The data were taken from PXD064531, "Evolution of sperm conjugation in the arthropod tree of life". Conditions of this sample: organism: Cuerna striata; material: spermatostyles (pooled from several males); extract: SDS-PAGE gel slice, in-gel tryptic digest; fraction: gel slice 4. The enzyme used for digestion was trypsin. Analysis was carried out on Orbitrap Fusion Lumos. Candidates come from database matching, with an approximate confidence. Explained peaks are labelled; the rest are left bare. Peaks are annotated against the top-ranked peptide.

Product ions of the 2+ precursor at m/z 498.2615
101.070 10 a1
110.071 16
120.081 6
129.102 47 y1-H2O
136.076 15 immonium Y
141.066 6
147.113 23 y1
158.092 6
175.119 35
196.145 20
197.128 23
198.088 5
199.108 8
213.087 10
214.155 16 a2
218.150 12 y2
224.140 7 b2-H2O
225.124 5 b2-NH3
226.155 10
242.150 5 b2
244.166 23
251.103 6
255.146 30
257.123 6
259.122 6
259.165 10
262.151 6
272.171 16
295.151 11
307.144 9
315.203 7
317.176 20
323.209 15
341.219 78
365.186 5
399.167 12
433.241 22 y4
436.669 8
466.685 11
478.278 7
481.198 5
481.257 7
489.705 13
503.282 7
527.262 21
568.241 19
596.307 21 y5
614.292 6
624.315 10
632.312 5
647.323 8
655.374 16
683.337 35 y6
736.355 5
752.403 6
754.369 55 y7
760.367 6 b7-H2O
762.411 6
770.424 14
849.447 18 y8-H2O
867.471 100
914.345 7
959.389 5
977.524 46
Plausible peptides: {"QLASYSQAK": "99%"}
Modified residues: none | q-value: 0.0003 | Protein match: Mitochondrial 2-oxoglutarate/malate carrier protein (g.40966, A0A1B6FLT0) | Neutral mass: 994.508 Da | Termini: one end was not made by the enzyme | Order not shown by the fragments: Q1-L2, S6-Q7